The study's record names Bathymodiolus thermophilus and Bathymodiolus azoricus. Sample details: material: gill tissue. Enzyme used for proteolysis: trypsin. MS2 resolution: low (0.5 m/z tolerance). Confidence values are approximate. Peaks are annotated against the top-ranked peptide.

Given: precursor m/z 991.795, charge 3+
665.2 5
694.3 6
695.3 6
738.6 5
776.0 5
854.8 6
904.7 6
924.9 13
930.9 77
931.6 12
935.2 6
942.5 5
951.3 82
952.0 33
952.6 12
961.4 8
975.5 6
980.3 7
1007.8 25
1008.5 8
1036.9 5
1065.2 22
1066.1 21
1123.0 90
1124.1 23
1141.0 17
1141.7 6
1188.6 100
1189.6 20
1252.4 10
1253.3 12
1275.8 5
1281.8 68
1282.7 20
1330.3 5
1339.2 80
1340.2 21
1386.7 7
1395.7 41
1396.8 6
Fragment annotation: 738.6 is y12^2, 951.3 is y16^2, 1007.8 is y17^2, 1065.2 is y18^2, 1252.4 is y21^2, 930.9 is y24^3, 961.4 is b17-H2O^2
Rank 1: AILDGEMDDLPEQAFYMMGSIDEVRK - 60%